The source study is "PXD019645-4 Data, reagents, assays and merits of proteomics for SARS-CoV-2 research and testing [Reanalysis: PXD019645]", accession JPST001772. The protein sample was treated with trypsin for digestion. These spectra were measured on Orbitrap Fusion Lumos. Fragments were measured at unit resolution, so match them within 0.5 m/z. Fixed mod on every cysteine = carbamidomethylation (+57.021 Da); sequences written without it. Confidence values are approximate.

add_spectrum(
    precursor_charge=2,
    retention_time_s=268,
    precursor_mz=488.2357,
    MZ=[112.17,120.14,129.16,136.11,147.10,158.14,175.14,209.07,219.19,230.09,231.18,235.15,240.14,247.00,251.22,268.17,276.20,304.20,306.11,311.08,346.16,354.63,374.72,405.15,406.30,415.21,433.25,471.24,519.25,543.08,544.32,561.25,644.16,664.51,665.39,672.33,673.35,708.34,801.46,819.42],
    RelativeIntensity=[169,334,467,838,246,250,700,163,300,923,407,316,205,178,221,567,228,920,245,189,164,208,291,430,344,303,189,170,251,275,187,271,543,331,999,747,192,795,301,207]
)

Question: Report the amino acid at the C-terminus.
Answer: Arginine (R)

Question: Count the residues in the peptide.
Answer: The peptide is 7 residues long.

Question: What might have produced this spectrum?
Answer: [Gln->pyro-Glu]-QRFQEER (99%)

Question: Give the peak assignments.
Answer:
112.17: b1
120.14: imm(F)
158.14: y1-NH3
175.14: y1
240.14: a2
251.22: b2-NH3
268.17: b2
304.20: y2
354.63: y5^2
415.21: b3
433.25: y3
561.25: y4
672.33: b5
673.35: b5 isotope
708.34: y5
801.46: b6

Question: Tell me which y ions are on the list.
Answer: y1, y2, y3, y4 and y5.

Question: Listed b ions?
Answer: b1, b2, b3, b5 and b6.

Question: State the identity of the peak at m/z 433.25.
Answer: Identity of m/z 433.25: y3 - the last 3 residues (EER), charge 1+.

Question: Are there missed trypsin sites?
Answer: Count: 1. Location: after R2.